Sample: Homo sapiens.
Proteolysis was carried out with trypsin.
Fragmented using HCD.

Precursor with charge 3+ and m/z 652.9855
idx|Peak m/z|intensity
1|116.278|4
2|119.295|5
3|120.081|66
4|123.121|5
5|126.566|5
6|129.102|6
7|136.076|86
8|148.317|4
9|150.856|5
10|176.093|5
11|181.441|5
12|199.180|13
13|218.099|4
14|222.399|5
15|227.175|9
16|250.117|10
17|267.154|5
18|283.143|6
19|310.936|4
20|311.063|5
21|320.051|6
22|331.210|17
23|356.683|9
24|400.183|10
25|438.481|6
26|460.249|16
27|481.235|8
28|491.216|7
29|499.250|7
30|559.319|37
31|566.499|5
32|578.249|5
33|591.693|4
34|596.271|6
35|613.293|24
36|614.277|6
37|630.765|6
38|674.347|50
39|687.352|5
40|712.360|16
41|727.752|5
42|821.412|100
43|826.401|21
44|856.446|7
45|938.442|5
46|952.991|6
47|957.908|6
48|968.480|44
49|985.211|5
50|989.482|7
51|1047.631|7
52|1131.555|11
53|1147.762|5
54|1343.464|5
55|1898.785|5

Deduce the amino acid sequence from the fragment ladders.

The precursor's neutral mass is 1955.935 Da, given m/z 652.9855 and charge 3+.

y ladder (C-terminus first), start = water + proton (19.018):
y? 331.210: +312.192 = possibly R + R
y? 460.249: +129.039 = E
y? 559.319: +99.070 = V
y? 674.347: +115.028 = D
y? 821.412: +147.065 = F
y? 968.480: +147.068 = F
y? 1131.555: +163.075 = Y
From: last y ion; to: whole peptide (MH+); difference: 825.39 = an unassigned stretch

Reading the b ions from the N-terminus, with a proton (1.007) as the start:
b? 400.183: +399.176 = an unassigned stretch
b? 499.250: +99.067 = V
b? 613.293: +114.043 = possibly N, or G + G
b? 712.360: +99.067 = V
b? 826.401: +114.041 = N
b? 989.482: +163.081 = Y

Reading, N- to C-terminus: <399.176>V<114.043>VNYFFDVE<312.192> (unresolved stretches are given as masses).

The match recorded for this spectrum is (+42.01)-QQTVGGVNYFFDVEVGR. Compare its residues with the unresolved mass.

399.176 Da is (+42.01)-QQT, whose residues add up to 399.175.
114.043 Da is GG, whose residues add up to 114.043.
312.192 Da is VGR, whose residues add up to 312.191.
Peptide mass: 1955.938 Da (calculated).

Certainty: 99%
Peak assignments: 120.081 immonium F, 136.076 immonium Y, 331.210 y(3), 400.183 b(3), 460.249 y(4), 481.235 b(4)-H2O, 491.216 internal FDVE, 499.250 b(4), 559.319 y(5), 596.271 b(6)-NH3, 613.293 b(6), 674.347 y(6), 712.360 b(7), 821.412 y(7), 826.401 b(8), 968.480 y(8), 989.482 b(9), 1131.555 y(9)